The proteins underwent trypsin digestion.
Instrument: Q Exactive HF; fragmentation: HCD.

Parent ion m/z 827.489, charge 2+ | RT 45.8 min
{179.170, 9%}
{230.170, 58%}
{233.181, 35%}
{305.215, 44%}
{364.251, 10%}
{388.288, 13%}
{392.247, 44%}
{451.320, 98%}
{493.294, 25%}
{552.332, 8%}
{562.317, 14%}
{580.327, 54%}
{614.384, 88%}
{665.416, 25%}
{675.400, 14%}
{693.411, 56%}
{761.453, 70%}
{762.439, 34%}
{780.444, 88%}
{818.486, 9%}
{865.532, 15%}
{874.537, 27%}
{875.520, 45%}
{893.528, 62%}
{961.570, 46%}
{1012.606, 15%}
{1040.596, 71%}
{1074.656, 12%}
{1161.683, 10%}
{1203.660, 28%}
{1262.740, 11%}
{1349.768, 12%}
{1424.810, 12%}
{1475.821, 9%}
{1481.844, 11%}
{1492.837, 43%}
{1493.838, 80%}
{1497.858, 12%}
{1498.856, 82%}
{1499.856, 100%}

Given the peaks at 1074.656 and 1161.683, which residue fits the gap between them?
Spacing 87.027 -> serine (S), residue mass 87.032.

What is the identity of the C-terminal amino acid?
Lysine, K.

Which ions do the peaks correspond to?
451.320 is y1; 614.384 is y2; 780.444 is b5; 1040.596 is b7; 761.453 is y3; 893.528 is b6; 693.411 is b4; 580.327 is b3; 961.570 is y5; 875.520 is b6-H2O; 392.247 is b1; 305.215 is intact tag; 762.439 is b5-H2O; 1203.660 is b8; 874.537 is y4; 493.294 is b2; 665.416 is a4; 865.532 is a6; 1012.606 is a7; 675.400 is b4-H2O; 562.317 is b3-H2O; 1074.656 is y6; 1262.740 is y8; 1161.683 is y7; 364.251 is a1; 818.486 is precursor-H2O²⁺; 552.332 is a3

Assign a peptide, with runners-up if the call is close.
#1 [TMTpro]-STSLSLFYK[TMTpro] | very strong, 99%

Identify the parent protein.
Retinoblastoma-associated protein (RB1, P06400), residues 644 to 652.

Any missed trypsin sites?
None were missed.

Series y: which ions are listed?
y1, y2, y3, y4, y5, y6, y7 and y8.